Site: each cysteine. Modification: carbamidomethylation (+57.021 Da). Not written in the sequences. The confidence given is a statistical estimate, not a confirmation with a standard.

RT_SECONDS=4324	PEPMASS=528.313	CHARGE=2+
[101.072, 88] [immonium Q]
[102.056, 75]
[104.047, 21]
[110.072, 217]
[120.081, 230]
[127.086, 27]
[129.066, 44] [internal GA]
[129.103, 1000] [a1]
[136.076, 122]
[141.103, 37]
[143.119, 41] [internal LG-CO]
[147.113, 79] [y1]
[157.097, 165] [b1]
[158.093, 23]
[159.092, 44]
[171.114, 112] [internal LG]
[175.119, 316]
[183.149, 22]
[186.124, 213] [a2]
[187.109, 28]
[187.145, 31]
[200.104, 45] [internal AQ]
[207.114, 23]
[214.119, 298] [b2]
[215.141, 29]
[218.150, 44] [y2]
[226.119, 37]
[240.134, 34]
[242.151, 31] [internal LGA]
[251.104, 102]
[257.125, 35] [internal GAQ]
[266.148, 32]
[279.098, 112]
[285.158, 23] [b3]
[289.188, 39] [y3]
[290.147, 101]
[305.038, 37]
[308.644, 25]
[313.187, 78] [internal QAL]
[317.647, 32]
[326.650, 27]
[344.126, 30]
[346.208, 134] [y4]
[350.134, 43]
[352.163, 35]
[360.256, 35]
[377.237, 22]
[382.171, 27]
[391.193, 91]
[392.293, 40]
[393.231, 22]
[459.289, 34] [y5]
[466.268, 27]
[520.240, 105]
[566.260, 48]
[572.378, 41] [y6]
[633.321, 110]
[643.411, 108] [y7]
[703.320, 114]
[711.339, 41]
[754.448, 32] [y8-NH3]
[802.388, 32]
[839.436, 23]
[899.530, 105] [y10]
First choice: [+43.0058]-LGAQALLGAAK
Match confidence: 99%
Modified residues: carbamylation on the N-terminus
Elemental formula: C46H82N14O14
Calculated monoisotopic mass: 1054.6135 Da
Backbone bonds with an ion: 10 of 10
Precursor neutral mass: 1054.611 Da

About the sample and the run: Taxon: Homo sapiens. enzyme=trypsin. The spectra were recorded with HCD fragmentation.